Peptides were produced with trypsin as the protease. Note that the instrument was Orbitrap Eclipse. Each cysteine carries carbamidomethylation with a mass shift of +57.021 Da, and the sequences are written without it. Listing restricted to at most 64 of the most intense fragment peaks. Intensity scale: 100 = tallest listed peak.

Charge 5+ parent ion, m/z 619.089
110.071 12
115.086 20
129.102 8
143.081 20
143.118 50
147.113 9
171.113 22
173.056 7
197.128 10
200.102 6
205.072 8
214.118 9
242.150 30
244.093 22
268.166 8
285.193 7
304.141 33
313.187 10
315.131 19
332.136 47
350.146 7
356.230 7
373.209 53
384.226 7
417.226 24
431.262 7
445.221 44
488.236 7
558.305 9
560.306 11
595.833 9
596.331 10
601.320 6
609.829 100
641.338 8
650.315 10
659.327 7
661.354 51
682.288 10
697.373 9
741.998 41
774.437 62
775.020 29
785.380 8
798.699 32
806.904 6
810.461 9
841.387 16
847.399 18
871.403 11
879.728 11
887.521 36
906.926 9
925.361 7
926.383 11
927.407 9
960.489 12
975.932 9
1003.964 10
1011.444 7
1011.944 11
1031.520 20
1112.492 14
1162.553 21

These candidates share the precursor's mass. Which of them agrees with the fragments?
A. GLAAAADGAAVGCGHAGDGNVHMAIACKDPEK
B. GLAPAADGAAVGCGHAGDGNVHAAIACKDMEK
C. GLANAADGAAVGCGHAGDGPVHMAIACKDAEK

A: GLAAAADGAAVGCGHAGDGNVHMAIACKDPEK. A count of matched b and y ions gives 22 for A, 4 for B and 3 for C.

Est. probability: 99%
Explained peaks: 110.07 -> immonium H, 129.10 -> y(1)-H2O, 143.12 -> a(2), 147.11 -> y(1), 171.11 -> b(2), 200.10 -> int. GAA, 214.12 -> int. AAA, 242.15 -> b(3), 244.09 -> int. ADG, 285.19 -> a(4), 313.19 -> b(4), 315.13 -> int. AADG, 356.23 -> a(5), 373.21 -> y(3), 384.23 -> b(5), 488.24 -> y(4), 650.32 -> y(11)++, 742.00 -> y(21)+++, 775.02 -> y(22)+++, 785.38 -> y(14)++, 798.70 -> y(23)+++, 841.39 -> y(25)+++, 847.40 -> y(7), 871.40 -> y(16)++, 879.73 -> y(26)+++, 906.93 -> y(17)++, 960.49 -> y(8), 1003.96 -> y(19)++, 1031.52 -> y(9), 1112.49 -> y(21)++, 1162.55 -> y(10)